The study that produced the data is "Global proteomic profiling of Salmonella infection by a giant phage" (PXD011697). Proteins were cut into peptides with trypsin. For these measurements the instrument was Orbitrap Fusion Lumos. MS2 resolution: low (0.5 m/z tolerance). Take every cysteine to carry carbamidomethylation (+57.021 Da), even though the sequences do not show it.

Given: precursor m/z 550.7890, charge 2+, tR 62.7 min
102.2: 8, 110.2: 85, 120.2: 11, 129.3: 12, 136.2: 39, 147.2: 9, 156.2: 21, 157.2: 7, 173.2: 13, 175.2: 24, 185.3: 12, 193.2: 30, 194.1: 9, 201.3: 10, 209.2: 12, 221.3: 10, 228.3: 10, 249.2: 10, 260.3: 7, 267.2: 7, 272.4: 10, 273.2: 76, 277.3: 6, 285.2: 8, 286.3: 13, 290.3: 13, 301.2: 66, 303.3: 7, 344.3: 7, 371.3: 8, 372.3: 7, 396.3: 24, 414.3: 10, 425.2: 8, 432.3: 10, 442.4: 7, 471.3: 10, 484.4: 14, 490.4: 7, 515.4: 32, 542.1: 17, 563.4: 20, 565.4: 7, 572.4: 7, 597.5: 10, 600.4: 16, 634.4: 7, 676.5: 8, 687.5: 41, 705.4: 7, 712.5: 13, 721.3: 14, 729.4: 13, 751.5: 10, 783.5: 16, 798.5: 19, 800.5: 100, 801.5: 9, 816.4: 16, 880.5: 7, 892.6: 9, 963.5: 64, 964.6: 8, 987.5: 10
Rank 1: HYIGDLVQR [0.90]
Modified residues: none | Monoisotopic mass: 1099.5774 Da | Error: -12.7 ppm | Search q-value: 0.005 | Neutral mass: 1099.563 Da | Termini: one end was not made by the enzyme
Explained peaks: 136.2 -> immonium Y, 175.2 -> y1, 273.2 -> a2, 285.2 -> y2-H2O, 286.3 -> y2-NH3, 301.2 -> b2, 303.3 -> y2, 344.3 -> y6++, 396.3 -> b3-H2O, 414.3 -> b3, 471.3 -> b4, 515.4 -> y4, 542.1 -> precursor-H2O++, 687.5 -> y6, 783.5 -> y7-NH3, 798.5 -> b7, 800.5 -> y7, 801.5 -> y7 isotope, 963.5 -> y8, 964.6 -> y8 isotope